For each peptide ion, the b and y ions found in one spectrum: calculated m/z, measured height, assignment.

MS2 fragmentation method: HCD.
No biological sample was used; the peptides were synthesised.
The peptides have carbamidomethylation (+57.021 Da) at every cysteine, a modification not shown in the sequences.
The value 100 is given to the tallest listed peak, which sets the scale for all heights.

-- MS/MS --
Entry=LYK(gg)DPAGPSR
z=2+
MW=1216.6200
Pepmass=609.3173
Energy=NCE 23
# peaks
[175.12] 3 (y1)
[277.15] 15 (b2)
[359.20] 8 (y3)
[416.23] 17 (y4)
[471.24] 81 (y8^2+)
[487.26] 2 (y5)
[519.29] 50 (b3)
[552.78] 48 (y9^2+)
[584.32] 100 (y6)
[634.32] 52 (b4)
[699.34] 70 (y7)
[802.41] 10 (b6)
[859.43] 7 (b7)
[941.48] 48 (y8)
[1043.52] 2 (b9)
[1104.54] 3 (y9)

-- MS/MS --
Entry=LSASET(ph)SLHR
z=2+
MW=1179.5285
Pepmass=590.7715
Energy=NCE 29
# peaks
[175.12] 100 (y1)
[201.12] 51 (b2)
[272.16] 6 (b3)
[312.18] 41 (y2)
[425.26] 17 (y3)
[455.19] 55 (y7^2+)
[490.71] 81 (y8^2+)
[512.29] 48 (y4)
[534.23] 76 (y9^2+)
[693.31] 20 (y5)
[822.35] 11 (y6)
[909.38] 65 (y7)
[980.42] 59 (y8)
[1067.45] 40 (y9)

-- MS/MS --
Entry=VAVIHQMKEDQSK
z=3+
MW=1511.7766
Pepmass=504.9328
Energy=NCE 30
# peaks
[147.11] 7 (y1)
[171.11] 33 (b2)
[234.14] 7 (y2)
[270.18] 5 (b3)
[362.20] 8 (y3)
[367.69] 2 (y6^2+)
[477.23] 6 (y4)
[497.24] 4 (y8^2+)
[565.77] 73 (y9^2+)
[606.27] 8 (y5)
[622.31] 48 (y10^2+)
[671.84] 71 (y11^2+)
[707.36] 100 (y12^2+)
[734.37] 9 (y6)
[865.41] 14 (y7)
[993.47] 13 (y8)
[1130.53] 7 (y9)

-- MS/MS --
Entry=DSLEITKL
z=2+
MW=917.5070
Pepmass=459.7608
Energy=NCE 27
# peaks
[132.10] 16 (y1)
[203.07] 39 (b2)
[260.20] 35 (y2)
[316.15] 11 (b3)
[358.73] 28 (y6^2+)
[361.24] 39 (y3)
[394.21] 3 (b7^2+)
[402.25] 2 (y7^2+)
[445.19] 25 (b4)
[474.33] 62 (y4)
[558.28] 7 (b5)
[603.37] 100 (y5)
[659.32] 7 (b6)
[716.46] 46 (y6)
[787.42] 2 (b7)
[803.49] 2 (y7)

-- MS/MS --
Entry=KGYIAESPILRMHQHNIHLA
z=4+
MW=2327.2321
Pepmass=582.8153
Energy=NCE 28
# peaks
[203.14] 67 (y2)
[340.20] 13 (y3)
[352.70] 7 (y6^2+)
[462.27] 13 (b4)
[527.29] 47 (y13^3+)
[533.31] 20 (b5)
[542.29] 13 (b14^3+)
[556.30] 27 (y14^3+)
[567.32] 13 (y5)
[587.98] 7 (b15^3+)
[623.00] 13 (y16^3+)
[625.99] 33 (b16^3+)
[660.69] 13 (y17^3+)
[662.35] 33 (b6)
[663.69] 33 (b17^3+)
[685.37] 20 (y11^2+)
[704.38] 27 (y6)
[709.37] 100 (b18^3+)
[734.05] 40 (y19^3+)
[741.91] 13 (y12^2+)
[748.91] 27 (b13^2+)
[749.38] 40 (b7)
[790.44] 53 (y13^2+)
[812.94] 7 (b14^2+)
[833.95] 20 (y14^2+)
[898.47] 20 (y15^2+)
[933.99] 33 (y16^2+)
[995.03] 13 (b17^2+)